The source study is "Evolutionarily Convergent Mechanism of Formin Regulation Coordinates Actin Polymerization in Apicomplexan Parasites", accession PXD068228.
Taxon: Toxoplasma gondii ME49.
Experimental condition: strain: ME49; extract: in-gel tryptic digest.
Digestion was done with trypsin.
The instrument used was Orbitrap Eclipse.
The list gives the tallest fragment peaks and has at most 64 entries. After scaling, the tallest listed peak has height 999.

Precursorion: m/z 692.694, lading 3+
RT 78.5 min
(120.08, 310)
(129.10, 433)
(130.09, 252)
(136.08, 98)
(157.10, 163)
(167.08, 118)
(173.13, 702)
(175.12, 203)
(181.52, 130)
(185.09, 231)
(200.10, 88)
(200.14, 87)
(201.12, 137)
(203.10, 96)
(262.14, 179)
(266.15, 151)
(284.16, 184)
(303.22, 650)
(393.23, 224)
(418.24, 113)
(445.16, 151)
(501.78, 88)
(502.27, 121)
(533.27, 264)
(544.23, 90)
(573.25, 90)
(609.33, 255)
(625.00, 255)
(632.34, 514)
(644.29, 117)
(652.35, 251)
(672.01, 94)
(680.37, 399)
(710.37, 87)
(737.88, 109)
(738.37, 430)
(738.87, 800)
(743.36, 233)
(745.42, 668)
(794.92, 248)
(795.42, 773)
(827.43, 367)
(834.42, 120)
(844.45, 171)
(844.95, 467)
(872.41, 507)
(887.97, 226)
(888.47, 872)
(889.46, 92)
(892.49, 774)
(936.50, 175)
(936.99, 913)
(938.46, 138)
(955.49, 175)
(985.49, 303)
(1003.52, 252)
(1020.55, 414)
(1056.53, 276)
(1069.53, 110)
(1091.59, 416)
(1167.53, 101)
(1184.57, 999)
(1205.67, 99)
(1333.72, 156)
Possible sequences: {"AKDEEAVELAQFLVDDKR": "secure, 99%"}
Calculated monoisotopic mass: 2075.0535 Da; Intensity explained: 36%; Cleavages seen: 14 of 17; Species: Toxoplasma gondii
Peak assignments: 120.08 imm(F) | 175.12 y1 | 200.10 internal AQ | 200.14 b2 | 303.22 y2 | 418.24 y3 | 445.16 internal DEEA | 501.78 y8-H2O++ | 502.27 y8-NH3++ | 533.27 y4 | 573.25 b5 | 632.34 y5 | 644.29 b6 | 743.36 b7 | 745.42 y6 | 872.41 b8 | 892.49 y7 | 985.49 b9 | 1003.52 y8-NH3 | 1020.55 y8 | 1056.53 b10 | 1091.59 y9 | 1333.72 y11